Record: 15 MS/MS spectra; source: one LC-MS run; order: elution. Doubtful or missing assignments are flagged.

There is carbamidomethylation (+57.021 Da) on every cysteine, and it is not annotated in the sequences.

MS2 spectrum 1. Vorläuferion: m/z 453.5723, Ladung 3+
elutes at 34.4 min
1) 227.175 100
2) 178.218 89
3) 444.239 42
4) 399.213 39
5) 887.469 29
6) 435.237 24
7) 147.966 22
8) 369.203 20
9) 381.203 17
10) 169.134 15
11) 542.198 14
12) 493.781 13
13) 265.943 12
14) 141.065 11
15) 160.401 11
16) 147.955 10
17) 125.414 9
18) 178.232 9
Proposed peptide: SSTPVPSK(gg)QSAR 60%
Ion assignments:
1) 227.175 100 <none>
2) 178.218 89 <none>
3) 444.239 42 <y7++>
4) 399.213 39 <none>
5) 887.469 29 <y7>
6) 435.237 24 <y7-H2O++>
7) 147.966 22 <none>
8) 369.203 20 <none>
9) 381.203 17 <none>
10) 169.134 15 <none>
11) 542.198 14 <none>
12) 493.781 13 <y8++>
13) 265.943 12 <none>
14) 141.065 11 <none>
15) 160.401 11 <none>
16) 147.955 10 <none>
17) 125.414 9 <none>
18) 178.232 9 <none>

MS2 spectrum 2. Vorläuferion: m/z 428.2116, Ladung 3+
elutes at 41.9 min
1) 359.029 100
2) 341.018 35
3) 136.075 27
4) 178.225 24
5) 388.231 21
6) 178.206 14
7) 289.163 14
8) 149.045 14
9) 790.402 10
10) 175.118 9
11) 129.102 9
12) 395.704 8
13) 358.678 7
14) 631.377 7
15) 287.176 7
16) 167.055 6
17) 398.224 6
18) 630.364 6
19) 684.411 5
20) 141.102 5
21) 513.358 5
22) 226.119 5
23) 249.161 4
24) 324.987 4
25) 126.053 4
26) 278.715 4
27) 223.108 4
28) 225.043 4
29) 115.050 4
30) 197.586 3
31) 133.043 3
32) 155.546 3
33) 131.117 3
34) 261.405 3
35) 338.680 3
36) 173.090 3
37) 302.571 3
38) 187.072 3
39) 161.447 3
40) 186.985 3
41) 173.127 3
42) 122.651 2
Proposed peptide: ESYICK(gg)VNR 99%
Ion assignments:
1) 359.029 100 <none>
2) 341.018 35 <none>
3) 136.075 27 <imm(Y)>
4) 178.225 24 <none>
5) 388.231 21 <y3>
6) 178.206 14 <none>
7) 289.163 14 <y2>
8) 149.045 14 <none>
9) 790.402 10 <y5>
10) 175.118 9 <y1>
11) 129.102 9 <none>
12) 395.704 8 <y5++>
13) 358.678 7 <none>
14) 631.377 7 <none>
15) 287.176 7 <none>
16) 167.055 6 <none>
17) 398.224 6 <none>
18) 630.364 6 <y4>
19) 684.411 5 <none>
20) 141.102 5 <none>
21) 513.358 5 <none>
22) 226.119 5 <none>
23) 249.161 4 <none>
24) 324.987 4 <none>
25) 126.053 4 <none>
26) 278.715 4 <none>
27) 223.108 4 <none>
28) 225.043 4 <none>
29) 115.050 4 <none>
30) 197.586 3 <none>
31) 133.043 3 <imm(C(cam))>
32) 155.546 3 <none>
33) 131.117 3 <none>
34) 261.405 3 <none>
35) 338.680 3 <none>
36) 173.090 3 <none>
37) 302.571 3 <none>
38) 187.072 3 <none>
39) 161.447 3 <none>
40) 186.985 3 <none>
41) 173.127 3 <none>
42) 122.651 2 <none>

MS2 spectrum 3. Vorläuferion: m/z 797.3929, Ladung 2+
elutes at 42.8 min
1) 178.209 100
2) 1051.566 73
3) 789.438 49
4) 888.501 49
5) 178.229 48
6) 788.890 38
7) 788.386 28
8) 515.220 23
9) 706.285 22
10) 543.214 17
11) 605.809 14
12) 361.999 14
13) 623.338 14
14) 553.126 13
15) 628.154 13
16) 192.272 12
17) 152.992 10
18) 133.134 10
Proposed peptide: SSSSGHYVSWVK(gg)R 90%
Ion assignments:
1) 178.209 100 <none>
2) 1051.566 73 <y7>
3) 789.438 49 <y5>
4) 888.501 49 <y6>
5) 178.229 48 <none>
6) 788.890 38 <precursor-NH3++>
7) 788.386 28 <precursor-H2O++>
8) 515.220 23 <a6>
9) 706.285 22 <b7>
10) 543.214 17 <b6>
11) 605.809 14 <none>
12) 361.999 14 <none>
13) 623.338 14 <y9++>
14) 553.126 13 <none>
15) 628.154 13 <none>
16) 192.272 12 <none>
17) 152.992 10 <none>
18) 133.134 10 <none>

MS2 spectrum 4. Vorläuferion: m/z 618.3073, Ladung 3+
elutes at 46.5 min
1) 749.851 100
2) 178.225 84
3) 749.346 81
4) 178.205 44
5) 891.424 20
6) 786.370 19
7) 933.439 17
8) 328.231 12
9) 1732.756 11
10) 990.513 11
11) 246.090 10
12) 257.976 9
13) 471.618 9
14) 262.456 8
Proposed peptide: K(gg)LPCGHLFHNSCLR 60%
Ion assignments:
1) 749.851 100 <y12++ 13C>
2) 178.225 84 <none>
3) 749.346 81 <y12++>
4) 178.205 44 <none>
5) 891.424 20 <none>
6) 786.370 19 <y6>
7) 933.439 17 <y7>
8) 328.231 12 <a2>
9) 1732.756 11 <none>
10) 990.513 11 <none>
11) 246.090 10 <none>
12) 257.976 9 <none>
13) 471.618 9 <none>
14) 262.456 8 <none>

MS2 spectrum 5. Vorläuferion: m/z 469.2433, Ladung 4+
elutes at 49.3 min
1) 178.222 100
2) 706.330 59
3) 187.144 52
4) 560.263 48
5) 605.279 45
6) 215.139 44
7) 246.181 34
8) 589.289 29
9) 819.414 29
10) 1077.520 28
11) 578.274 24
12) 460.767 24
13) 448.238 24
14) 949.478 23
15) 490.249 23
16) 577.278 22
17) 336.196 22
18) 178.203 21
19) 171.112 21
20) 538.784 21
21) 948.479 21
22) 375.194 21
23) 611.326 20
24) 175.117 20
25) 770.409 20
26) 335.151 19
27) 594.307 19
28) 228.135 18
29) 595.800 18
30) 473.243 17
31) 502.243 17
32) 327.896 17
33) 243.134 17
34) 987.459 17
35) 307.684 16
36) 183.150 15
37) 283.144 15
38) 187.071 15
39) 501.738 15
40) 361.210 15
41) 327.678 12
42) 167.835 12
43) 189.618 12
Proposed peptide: K(gg)DNKVAVGELTDEDVK 70%; KDNK(gg)VAVGELTDEDVK 20%
Localization is not certain.
Ion assignments (best match):
1) 178.222 100 <none>
2) 706.330 59 <y6>
3) 187.144 52 <none>
4) 560.263 48 <none>
5) 605.279 45 <y5>
6) 215.139 44 <none>
7) 246.181 34 <y2>
8) 589.289 29 <none>
9) 819.414 29 <y7>
10) 1077.520 28 <none>
11) 578.274 24 <none>
12) 460.767 24 <none>
13) 448.238 24 <none>
14) 949.478 23 <none>
15) 490.249 23 <y4>
16) 577.278 22 <none>
17) 336.196 22 <none>
18) 178.203 21 <none>
19) 171.112 21 <none>
20) 538.784 21 <none>
21) 948.479 21 <none>
22) 375.194 21 <none>
23) 611.326 20 <none>
24) 175.117 20 <none>
25) 770.409 20 <b6>
26) 335.151 19 <none>
27) 594.307 19 <none>
28) 228.135 18 <internal AVG>
29) 595.800 18 <none>
30) 473.243 17 <none>
31) 502.243 17 <none>
32) 327.896 17 <none>
33) 243.134 17 <none>
34) 987.459 17 <y9-H2O>
35) 307.684 16 <none>
36) 183.150 15 <none>
37) 283.144 15 <none>
38) 187.071 15 <none>
39) 501.738 15 <none>
40) 361.210 15 <y3>
41) 327.678 12 <none>
42) 167.835 12 <none>
43) 189.618 12 <none>

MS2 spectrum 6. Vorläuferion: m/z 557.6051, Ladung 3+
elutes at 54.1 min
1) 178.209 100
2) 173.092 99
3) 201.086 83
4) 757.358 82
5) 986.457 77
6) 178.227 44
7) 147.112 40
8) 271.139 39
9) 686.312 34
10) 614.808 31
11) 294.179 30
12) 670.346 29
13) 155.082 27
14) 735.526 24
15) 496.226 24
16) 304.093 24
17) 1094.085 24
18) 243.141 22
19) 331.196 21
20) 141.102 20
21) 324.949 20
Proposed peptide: AEELK(gg)TQANDYFK 99%
Ion assignments:
1) 178.209 100 <none>
2) 173.092 99 <a2>
3) 201.086 83 <b2>
4) 757.358 82 <y6>
5) 986.457 77 <y8>
6) 178.227 44 <none>
7) 147.112 40 <y1>
8) 271.139 39 <none>
9) 686.312 34 <y5>
10) 614.808 31 <y9++>
11) 294.179 30 <y2>
12) 670.346 29 <none>
13) 155.082 27 <none>
14) 735.526 24 <none>
15) 496.226 24 <none>
16) 304.093 24 <none>
17) 1094.085 24 <none>
18) 243.141 22 <none>
19) 331.196 21 <none>
20) 141.102 20 <none>
21) 324.949 20 <none>

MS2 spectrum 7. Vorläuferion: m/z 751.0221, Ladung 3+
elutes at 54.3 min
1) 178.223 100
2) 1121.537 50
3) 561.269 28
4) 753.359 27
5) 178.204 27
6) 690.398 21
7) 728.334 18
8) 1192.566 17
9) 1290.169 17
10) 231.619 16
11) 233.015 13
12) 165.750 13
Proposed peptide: VASMAQSAPSEAPSCSPFGK(gg)K 55%
Ion assignments:
1) 178.223 100 <none>
2) 1121.537 50 <y9>
3) 561.269 28 <y9++>
4) 753.359 27 <y13++>
5) 178.204 27 <none>
6) 690.398 21 <y5>
7) 728.334 18 <b8-H2O>
8) 1192.566 17 <y10>
9) 1290.169 17 <none>
10) 231.619 16 <none>
11) 233.015 13 <none>
12) 165.750 13 <none>

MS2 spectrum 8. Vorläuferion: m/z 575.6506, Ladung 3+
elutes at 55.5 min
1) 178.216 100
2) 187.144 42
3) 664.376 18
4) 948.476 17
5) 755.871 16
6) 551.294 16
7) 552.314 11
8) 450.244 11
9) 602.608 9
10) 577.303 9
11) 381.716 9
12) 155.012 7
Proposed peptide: TLHAQIIEK(gg)DAMIK 90%
Ion assignments:
1) 178.216 100 <none>
2) 187.144 42 <a2>
3) 664.376 18 <b6>
4) 948.476 17 <y7>
5) 755.871 16 <none>
6) 551.294 16 <b5>
7) 552.314 11 <none>
8) 450.244 11 <internal LHAQ>
9) 602.608 9 <none>
10) 577.303 9 <y5>
11) 381.716 9 <none>
12) 155.012 7 <none>

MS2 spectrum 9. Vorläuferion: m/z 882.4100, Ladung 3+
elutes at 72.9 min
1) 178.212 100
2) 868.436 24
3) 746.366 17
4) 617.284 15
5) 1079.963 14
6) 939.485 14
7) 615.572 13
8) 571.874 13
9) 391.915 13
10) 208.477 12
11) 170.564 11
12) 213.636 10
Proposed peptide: MLK(gg)MQMLEDEDDLAYAETEKK 60%
Ion assignments:
1) 178.212 100 <none>
2) 868.436 24 <y7>
3) 746.366 17 <b5>
4) 617.284 15 <none>
5) 1079.963 14 <y18++>
6) 939.485 14 <y8>
7) 615.572 13 <none>
8) 571.874 13 <none>
9) 391.915 13 <none>
10) 208.477 12 <none>
11) 170.564 11 <none>
12) 213.636 10 <none>

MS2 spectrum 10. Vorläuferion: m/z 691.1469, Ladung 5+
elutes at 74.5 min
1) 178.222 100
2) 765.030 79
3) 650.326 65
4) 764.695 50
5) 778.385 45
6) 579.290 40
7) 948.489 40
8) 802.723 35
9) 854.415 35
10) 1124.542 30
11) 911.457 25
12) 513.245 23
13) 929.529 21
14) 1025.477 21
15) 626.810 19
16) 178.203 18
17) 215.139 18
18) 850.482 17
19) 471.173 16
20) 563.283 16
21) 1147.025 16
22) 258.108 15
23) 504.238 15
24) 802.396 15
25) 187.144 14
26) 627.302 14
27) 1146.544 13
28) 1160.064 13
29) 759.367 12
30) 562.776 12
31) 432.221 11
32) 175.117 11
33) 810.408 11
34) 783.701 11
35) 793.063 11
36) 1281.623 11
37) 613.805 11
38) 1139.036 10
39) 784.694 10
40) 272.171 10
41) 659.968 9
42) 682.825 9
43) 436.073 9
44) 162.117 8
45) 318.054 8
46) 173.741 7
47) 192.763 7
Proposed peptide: K(gg)DPQGLGLHFYKHGEPEEDIVGLQAFQER 75%; KDPQGLGLHFYK(gg)HGEPEEDIVGLQAFQER 10%
Localization is not certain.
Ion assignments (best match):
1) 178.222 100 <none>
2) 765.030 79 <b19+++ 13C>
3) 650.326 65 <y5>
4) 764.695 50 <b19+++>
5) 778.385 45 <y6>
6) 579.290 40 <y4>
7) 948.489 40 <y8>
8) 802.723 35 <b20+++ 13C>
9) 854.415 35 <b22+++>
10) 1124.542 30 <none>
11) 911.457 25 <b15++>
12) 513.245 23 <none>
13) 929.529 21 <none>
14) 1025.477 21 <none>
15) 626.810 19 <none>
16) 178.203 18 <none>
17) 215.139 18 <none>
18) 850.482 17 <none>
19) 471.173 16 <internal PEED>
20) 563.283 16 <none>
21) 1147.025 16 <none>
22) 258.108 15 <none>
23) 504.238 15 <none>
24) 802.396 15 <b20+++>
25) 187.144 14 <none>
26) 627.302 14 <none>
27) 1146.544 13 <b19++>
28) 1160.064 13 <none>
29) 759.367 12 <none>
30) 562.776 12 <none>
31) 432.221 11 <y3>
32) 175.117 11 <y1>
33) 810.408 11 <b7>
34) 783.701 11 <none>
35) 793.063 11 <none>
36) 1281.623 11 <none>
37) 613.805 11 <none>
38) 1139.036 10 <none>
39) 784.694 10 <none>
40) 272.171 10 <none>
41) 659.968 9 <none>
42) 682.825 9 <none>
43) 436.073 9 <none>
44) 162.117 8 <none>
45) 318.054 8 <none>
46) 173.741 7 <none>
47) 192.763 7 <none>

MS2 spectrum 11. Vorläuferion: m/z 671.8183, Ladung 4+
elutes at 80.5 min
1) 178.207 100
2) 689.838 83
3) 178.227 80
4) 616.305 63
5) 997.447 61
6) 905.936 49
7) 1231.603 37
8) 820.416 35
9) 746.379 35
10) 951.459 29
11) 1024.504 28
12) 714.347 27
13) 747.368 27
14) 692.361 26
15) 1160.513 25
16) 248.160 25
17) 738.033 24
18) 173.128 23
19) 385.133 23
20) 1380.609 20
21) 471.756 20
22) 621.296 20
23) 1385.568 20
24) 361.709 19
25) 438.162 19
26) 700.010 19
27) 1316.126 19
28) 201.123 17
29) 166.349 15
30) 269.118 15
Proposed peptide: EGSEAASK(gg)GDFLFSSDHLIEMATK 90%
Ion assignments:
1) 178.207 100 <none>
2) 689.838 83 <y12++>
3) 178.227 80 <none>
4) 616.305 63 <y11++>
5) 997.447 61 <none>
6) 905.936 49 <y16++>
7) 1231.603 37 <y11>
8) 820.416 35 <none>
9) 746.379 35 <y13++>
10) 951.459 29 <none>
11) 1024.504 28 <none>
12) 714.347 27 <none>
13) 747.368 27 <none>
14) 692.361 26 <y6>
15) 1160.513 25 <none>
16) 248.160 25 <y2>
17) 738.033 24 <none>
18) 173.128 23 <none>
19) 385.133 23 <b4-H2O>
20) 1380.609 20 <none>
21) 471.756 20 <y8++>
22) 621.296 20 <none>
23) 1385.568 20 <none>
24) 361.709 19 <none>
25) 438.162 19 <none>
26) 700.010 19 <none>
27) 1316.126 19 <none>
28) 201.123 17 <none>
29) 166.349 15 <none>
30) 269.118 15 <none>

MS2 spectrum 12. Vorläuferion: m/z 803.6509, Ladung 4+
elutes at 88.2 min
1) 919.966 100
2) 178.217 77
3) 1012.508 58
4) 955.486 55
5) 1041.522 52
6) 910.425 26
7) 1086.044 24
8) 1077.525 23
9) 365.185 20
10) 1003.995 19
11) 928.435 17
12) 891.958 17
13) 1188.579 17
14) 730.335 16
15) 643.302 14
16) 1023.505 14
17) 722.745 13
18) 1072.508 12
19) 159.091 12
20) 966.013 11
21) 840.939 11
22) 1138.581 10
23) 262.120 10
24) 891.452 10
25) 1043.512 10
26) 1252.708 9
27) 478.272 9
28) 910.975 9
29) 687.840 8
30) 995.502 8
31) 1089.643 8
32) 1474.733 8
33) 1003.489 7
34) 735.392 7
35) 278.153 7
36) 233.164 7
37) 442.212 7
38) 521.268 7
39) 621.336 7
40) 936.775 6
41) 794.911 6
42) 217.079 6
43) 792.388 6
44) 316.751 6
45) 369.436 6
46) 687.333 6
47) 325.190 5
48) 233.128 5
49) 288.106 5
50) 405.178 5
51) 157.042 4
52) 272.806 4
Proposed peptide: WFTHASPTLFNAGTNRPQLSSCFLLSMK 90%
Ion assignments:
1) 919.966 100 <y16++>
2) 178.217 77 <none>
3) 1012.508 58 <y18++>
4) 955.486 55 <y17++>
5) 1041.522 52 <b9>
6) 910.425 26 <b8-H2O>
7) 1086.044 24 <y19++>
8) 1077.525 23 <y19-NH3++>
9) 365.185 20 <y3>
10) 1003.995 19 <y18-NH3++>
11) 928.435 17 <b8>
12) 891.958 17 <y15++ 13C>
13) 1188.579 17 <b10>
14) 730.335 16 <b6>
15) 643.302 14 <b5>
16) 1023.505 14 <b9-H2O>
17) 722.745 13 <none>
18) 1072.508 12 <y9>
19) 159.091 12 <imm(W)>
20) 966.013 11 <none>
21) 840.939 11 <y14++>
22) 1138.581 10 <none>
23) 262.120 10 <internal FN>
24) 891.452 10 <y15++>
25) 1043.512 10 <none>
26) 1252.708 9 <none>
27) 478.272 9 <y4>
28) 910.975 9 <y16-H2O++>
29) 687.840 8 <b12++ 13C>
30) 995.502 8 <none>
31) 1089.643 8 <none>
32) 1474.733 8 <none>
33) 1003.489 7 <y18-H2O++>
34) 735.392 7 <none>
35) 278.153 7 <y2>
36) 233.164 7 <none>
37) 442.212 7 <none>
38) 521.268 7 <b9++>
39) 621.336 7 <none>
40) 936.775 6 <none>
41) 794.911 6 <none>
42) 217.079 6 <none>
43) 792.388 6 <none>
44) 316.751 6 <none>
45) 369.436 6 <none>
46) 687.333 6 <b12++>
47) 325.190 5 <none>
48) 233.128 5 <none>
49) 288.106 5 <none>
50) 405.178 5 <none>
51) 157.042 4 <none>
52) 272.806 4 <none>

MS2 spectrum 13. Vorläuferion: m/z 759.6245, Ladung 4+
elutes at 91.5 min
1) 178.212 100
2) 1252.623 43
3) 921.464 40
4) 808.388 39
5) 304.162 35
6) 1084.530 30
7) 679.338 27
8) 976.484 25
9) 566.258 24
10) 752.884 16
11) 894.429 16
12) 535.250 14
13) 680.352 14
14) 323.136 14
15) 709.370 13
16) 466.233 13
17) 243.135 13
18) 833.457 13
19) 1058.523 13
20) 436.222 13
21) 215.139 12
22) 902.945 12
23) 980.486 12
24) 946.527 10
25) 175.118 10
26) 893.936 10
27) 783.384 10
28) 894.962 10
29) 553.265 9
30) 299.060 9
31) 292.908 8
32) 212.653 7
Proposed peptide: WNK(gg)VIHCTVPPGVDSFYLEIFDER 90%
Ion assignments:
1) 178.212 100 <none>
2) 1252.623 43 <b9>
3) 921.464 40 <y7>
4) 808.388 39 <y6>
5) 304.162 35 <y2>
6) 1084.530 30 <y8>
7) 679.338 27 <y5>
8) 976.484 25 <b16++>
9) 566.258 24 <y4>
10) 752.884 16 <none>
11) 894.429 16 <b15-NH3++>
12) 535.250 14 <none>
13) 680.352 14 <none>
14) 323.136 14 <none>
15) 709.370 13 <none>
16) 466.233 13 <internal PPGVD>
17) 243.135 13 <internal LE>
18) 833.457 13 <none>
19) 1058.523 13 <none>
20) 436.222 13 <none>
21) 215.139 12 <internal LE-CO>
22) 902.945 12 <b15++>
23) 980.486 12 <none>
24) 946.527 10 <none>
25) 175.118 10 <y1>
26) 893.936 10 <b15-H2O++>
27) 783.384 10 <none>
28) 894.962 10 <none>
29) 553.265 9 <internal FYLE>
30) 299.060 9 <none>
31) 292.908 8 <none>
32) 212.653 7 <none>

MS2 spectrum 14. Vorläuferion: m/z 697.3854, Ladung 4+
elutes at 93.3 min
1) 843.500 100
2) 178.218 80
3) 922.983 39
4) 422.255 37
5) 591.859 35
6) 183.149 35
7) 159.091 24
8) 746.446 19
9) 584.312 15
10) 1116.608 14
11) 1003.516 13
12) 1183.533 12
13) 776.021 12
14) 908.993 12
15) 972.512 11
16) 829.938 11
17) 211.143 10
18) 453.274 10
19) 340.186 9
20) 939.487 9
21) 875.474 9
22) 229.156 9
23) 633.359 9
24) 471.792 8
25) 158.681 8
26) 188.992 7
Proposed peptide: DK(gg)FLKEQIKLDEGWVPLEIMIK 45%; DKFLK(gg)EQIKLDEGWVPLEIMIK 40%
Localization is not certain.
Ion assignments (best match):
1) 843.500 100 <y7>
2) 178.218 80 <none>
3) 922.983 39 <b14++>
4) 422.255 37 <y7++>
5) 591.859 35 <none>
6) 183.149 35 <internal PL-CO>
7) 159.091 24 <imm(W)>
8) 746.446 19 <y6>
9) 584.312 15 <internal PLEIM>
10) 1116.608 14 <b8>
11) 1003.516 13 <b7>
12) 1183.533 12 <none>
13) 776.021 12 <none>
14) 908.993 12 <none>
15) 972.512 11 <b15++>
16) 829.938 11 <b13++>
17) 211.143 10 <internal PL>
18) 453.274 10 <b10+++>
19) 340.186 9 <internal PLE>
20) 939.487 9 <none>
21) 875.474 9 <b6>
22) 229.156 9 <none>
23) 633.359 9 <y5>
24) 471.792 8 <y8++>
25) 158.681 8 <none>
26) 188.992 7 <none>

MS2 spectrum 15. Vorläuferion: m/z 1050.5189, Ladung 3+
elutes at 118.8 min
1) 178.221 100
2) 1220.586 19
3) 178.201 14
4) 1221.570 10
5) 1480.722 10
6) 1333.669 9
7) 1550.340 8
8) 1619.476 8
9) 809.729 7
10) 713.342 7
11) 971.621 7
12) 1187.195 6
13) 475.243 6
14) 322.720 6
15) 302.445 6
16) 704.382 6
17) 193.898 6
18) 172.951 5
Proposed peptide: AFITEDK(gg)TELYMLFINCLEDSILEK 60%
Ion assignments:
1) 178.221 100 <none>
2) 1220.586 19 <y10>
3) 178.201 14 <none>
4) 1221.570 10 <none>
5) 1480.722 10 <y12>
6) 1333.669 9 <y11>
7) 1550.340 8 <none>
8) 1619.476 8 <none>
9) 809.729 7 <none>
10) 713.342 7 <b11++>
11) 971.621 7 <none>
12) 1187.195 6 <none>
13) 475.243 6 <none>
14) 322.720 6 <none>
15) 302.445 6 <none>
16) 704.382 6 <y6>
17) 193.898 6 <none>
18) 172.951 5 <none>

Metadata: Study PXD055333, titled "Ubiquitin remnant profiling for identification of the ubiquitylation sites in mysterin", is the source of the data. Sample origin: Homo sapiens. Experimental condition: strain: HEK293T; material: cells; genotype: mysterin RING finger mutant (H4014N) overexpression; extract: K-ε-GG ubiquitin remnant peptide enrichment. Digestion: trypsin. For these measurements the instrument was Orbitrap Fusion Lumos and fragmentation was done by HCD.